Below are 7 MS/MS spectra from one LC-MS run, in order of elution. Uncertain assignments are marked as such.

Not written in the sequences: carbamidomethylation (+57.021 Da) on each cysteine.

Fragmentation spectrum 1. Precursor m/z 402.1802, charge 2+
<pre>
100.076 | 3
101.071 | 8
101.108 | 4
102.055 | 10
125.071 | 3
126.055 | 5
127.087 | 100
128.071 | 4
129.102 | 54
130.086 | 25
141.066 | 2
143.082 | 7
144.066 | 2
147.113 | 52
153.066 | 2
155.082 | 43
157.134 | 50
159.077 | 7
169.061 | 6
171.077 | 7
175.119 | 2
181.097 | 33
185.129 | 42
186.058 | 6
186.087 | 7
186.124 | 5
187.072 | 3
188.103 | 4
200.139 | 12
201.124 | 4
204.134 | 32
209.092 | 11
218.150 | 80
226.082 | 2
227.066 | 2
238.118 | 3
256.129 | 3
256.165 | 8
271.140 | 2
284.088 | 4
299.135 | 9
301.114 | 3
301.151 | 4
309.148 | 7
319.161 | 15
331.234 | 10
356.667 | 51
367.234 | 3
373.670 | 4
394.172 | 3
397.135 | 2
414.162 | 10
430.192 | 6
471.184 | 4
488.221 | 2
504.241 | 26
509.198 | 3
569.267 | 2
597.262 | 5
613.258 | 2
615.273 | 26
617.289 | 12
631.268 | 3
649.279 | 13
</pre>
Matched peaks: 147.113 (y(1) +K) | 204.134 (y(2) +G) | 319.161 (y(3) +D) | 186.087 (b(2) +NA) | 129.102 (y(1)-H2O) | 130.086 (y(1)-NH3) | 186.124 (y(2)-H2O) | 301.151 (y(3)-H2O) | 169.061 (b(2)-NH3) | 101.108 (K immonium)
Peptide: NASDPDGK
ID confidence: 35%

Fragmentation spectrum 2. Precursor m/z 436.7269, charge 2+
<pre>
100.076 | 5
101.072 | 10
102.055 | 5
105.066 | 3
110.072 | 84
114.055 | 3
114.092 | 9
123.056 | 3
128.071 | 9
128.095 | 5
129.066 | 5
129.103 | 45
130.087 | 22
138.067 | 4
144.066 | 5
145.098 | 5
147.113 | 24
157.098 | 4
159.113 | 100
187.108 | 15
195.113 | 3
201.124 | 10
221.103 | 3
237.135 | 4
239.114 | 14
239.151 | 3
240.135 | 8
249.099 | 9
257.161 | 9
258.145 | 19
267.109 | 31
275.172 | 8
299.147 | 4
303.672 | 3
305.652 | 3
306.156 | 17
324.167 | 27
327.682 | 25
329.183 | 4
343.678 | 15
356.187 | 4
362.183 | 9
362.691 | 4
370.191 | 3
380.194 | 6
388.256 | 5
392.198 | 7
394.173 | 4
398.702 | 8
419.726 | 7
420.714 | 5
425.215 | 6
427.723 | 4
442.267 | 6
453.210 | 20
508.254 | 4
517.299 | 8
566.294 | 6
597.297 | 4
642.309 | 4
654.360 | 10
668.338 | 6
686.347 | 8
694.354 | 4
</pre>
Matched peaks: 147.113 (y(1) +K) | 686.347 (y(6)) | 343.678 (y(6)++) | 187.108 (b(2) +VS) | 324.167 (b(3) +H) | 129.103 (y(1)-H2O) | 130.087 (y(1)-NH3) | 668.338 (y(6)-H2O) | 306.156 (b(3)-H2O) | 159.113 (a(2)) | 427.723 (prec-H2O++) | 201.124 (internal-LS) | 425.215 (internal-SHLS) | 453.210 (internal-HLSD) | 110.072 (H immonium)
Peptide: VSHLSDSK
ID confidence: 35%
Other possibilities: SVCHLQK with an M+1 precursor, 10%

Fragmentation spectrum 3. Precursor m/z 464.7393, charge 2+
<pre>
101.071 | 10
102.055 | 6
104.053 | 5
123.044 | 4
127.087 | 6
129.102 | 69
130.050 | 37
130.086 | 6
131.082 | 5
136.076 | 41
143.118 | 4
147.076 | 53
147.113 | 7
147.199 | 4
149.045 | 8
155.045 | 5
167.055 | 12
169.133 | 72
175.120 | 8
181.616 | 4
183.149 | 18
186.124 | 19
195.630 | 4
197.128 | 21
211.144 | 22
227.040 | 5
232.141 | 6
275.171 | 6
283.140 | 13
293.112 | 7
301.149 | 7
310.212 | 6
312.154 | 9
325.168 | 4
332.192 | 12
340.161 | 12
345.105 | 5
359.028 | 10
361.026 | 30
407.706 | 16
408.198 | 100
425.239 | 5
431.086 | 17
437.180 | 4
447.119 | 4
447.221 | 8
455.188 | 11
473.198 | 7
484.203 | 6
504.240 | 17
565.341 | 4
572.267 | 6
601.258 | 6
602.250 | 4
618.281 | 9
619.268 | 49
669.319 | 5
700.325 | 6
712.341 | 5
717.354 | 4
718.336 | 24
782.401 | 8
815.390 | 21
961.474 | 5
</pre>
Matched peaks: 147.113 (y(1) +K) | 275.171 (y(2) +Q) | 504.240 (y(4) +DN) | 619.268 (y(5) +D) | 197.128 (b(2) +VP) | 310.212 (b(3) +I) | 425.239 (b(4) +D) | 129.102 (y(1)-H2O) | 130.086 (y(1)-NH3) | 601.258 (y(5)-H2O) | 169.133 (a(2)) | 345.105 (internal-DDN) | 101.071 (Q immonium)
Peptide: VPIDDNQK
ID confidence: 98%
Calculated monoisotopic mass: 927.4662 Da
Cleavages seen: 5 of 7
Order not shown by the fragments: V1-P2, D5-N6

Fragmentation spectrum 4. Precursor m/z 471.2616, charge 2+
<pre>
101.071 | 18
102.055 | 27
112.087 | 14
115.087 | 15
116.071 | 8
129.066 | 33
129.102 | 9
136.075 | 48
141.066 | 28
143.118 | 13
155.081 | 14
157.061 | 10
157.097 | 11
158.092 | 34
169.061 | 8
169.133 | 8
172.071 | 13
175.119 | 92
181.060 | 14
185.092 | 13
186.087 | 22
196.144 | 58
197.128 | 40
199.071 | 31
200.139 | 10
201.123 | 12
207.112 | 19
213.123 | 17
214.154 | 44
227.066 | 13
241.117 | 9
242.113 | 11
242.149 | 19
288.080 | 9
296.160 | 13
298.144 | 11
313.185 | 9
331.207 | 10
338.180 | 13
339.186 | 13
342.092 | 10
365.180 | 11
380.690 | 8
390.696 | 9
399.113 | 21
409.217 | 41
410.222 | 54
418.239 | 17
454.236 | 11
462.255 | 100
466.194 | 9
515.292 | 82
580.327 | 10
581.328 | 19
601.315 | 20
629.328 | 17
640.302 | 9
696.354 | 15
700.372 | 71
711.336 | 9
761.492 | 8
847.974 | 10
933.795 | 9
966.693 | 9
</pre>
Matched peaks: 175.119 (y(1) +R) | 418.239 (y(3) +KD) | 629.328 (y(5) +PN) | 700.372 (y(6) +A) | 242.149 (b(2) +QL) | 313.185 (b(3) +A) | 158.092 (y(1)-NH3) | 296.160 (b(3)-NH3) | 101.071 (a(1)) | 214.154 (a(2)) | 462.255 (prec-H2O++) | 112.087 (R-NH3 immonium)
Peptide: QLAPNKDR
ID confidence: 25%

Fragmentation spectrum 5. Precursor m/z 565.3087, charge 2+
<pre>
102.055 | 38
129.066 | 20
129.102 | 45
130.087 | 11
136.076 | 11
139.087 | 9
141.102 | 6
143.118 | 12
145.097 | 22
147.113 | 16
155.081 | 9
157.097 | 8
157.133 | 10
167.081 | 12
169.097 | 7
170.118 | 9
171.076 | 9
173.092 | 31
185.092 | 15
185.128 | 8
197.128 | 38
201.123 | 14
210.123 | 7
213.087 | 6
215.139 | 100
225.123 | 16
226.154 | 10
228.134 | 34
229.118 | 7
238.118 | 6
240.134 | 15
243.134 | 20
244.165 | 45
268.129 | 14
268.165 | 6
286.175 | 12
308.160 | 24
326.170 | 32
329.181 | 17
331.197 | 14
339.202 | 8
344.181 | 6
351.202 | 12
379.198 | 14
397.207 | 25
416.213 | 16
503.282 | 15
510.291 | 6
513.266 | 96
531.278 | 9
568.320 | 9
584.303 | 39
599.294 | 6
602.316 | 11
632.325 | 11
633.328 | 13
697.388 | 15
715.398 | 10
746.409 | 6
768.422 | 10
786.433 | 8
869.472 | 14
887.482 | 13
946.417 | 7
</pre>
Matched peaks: 147.113 (y(1) +K) | 229.118 (b(2) +VE) | 326.170 (b(3) +P) | 397.207 (b(4) +A) | 510.291 (b(5) +I) | 129.102 (y(1)-H2O) | 130.087 (y(1)-NH3) | 602.316 (y(6)-H2O) | 715.398 (y(7)-H2O) | 786.433 (y(8)-H2O) | 308.160 (b(3)-H2O) | 379.198 (b(4)-H2O) | 201.123 (a(2)) | 102.055 (E immonium)
Peptide: VEPAIDTSGIK
ID confidence: 70%

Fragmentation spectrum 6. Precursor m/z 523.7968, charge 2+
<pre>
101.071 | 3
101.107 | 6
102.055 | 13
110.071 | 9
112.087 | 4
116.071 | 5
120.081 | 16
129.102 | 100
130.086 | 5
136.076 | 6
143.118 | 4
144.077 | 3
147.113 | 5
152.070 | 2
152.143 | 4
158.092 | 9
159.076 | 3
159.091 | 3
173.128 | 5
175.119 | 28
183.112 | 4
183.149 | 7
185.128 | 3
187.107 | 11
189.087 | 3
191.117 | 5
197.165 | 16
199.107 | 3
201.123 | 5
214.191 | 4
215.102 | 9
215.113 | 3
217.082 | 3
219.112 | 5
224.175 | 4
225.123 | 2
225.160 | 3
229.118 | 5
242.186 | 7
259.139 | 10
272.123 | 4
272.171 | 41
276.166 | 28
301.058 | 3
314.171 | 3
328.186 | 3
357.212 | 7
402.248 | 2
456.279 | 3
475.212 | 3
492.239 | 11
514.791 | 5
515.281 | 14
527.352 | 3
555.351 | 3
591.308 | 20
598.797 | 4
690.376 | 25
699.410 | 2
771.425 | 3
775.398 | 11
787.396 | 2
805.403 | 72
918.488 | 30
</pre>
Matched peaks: 175.119 (y(1) +R) | 276.166 (y(2) +T) | 591.308 (y(5) +SDI) | 690.376 (y(6) +V) | 229.118 (b(2) +DL) | 357.212 (b(3) +K) | 456.279 (b(4) +V) | 771.425 (b(7) +SDI) | 158.092 (y(1)-NH3) | 259.139 (y(2)-NH3) | 201.123 (a(2)) | 514.791 (prec-H2O++) | 515.281 (prec-NH3++) | 101.107 (K immonium) | 112.087 (R-NH3 immonium)
Peptide: DLKVSDITR
ID confidence: 60%

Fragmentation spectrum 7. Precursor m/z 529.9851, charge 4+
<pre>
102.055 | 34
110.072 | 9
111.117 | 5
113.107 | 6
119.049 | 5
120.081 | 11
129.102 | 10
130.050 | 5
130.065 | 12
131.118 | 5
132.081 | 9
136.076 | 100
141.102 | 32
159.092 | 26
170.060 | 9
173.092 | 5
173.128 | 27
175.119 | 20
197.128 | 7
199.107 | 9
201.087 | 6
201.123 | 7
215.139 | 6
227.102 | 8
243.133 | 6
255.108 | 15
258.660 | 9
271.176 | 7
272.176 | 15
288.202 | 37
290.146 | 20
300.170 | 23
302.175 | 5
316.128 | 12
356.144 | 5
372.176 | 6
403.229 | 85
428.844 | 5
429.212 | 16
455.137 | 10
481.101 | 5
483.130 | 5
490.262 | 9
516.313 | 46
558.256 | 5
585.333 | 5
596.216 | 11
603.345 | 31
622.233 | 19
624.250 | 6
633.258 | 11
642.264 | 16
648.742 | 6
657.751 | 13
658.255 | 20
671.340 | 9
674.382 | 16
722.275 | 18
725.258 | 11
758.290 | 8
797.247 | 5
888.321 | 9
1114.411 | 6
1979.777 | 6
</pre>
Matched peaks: 175.119 (y(1) +R) | 288.202 (y(2) +I) | 403.229 (y(3) +D) | 490.262 (y(4) +S) | 603.345 (y(5) +L) | 302.175 (y(5)++) | 356.144 (b(3) +EEP) | 271.176 (y(2)-NH3) | 585.333 (y(5)-H2O) | 102.055 (a(1)) | 120.081 (F immonium) | 159.092 (W immonium)
Peptide: EEPAFSWSCSEFGLSDIR
ID confidence: 90%
Calculated monoisotopic mass: 2115.9208 Da
Cleavages seen: 6 of 17
Order not shown by the fragments: E1-P3, A4-G13

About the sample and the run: The protease used was trypsin. The instrument in this experiment was Q Exactive.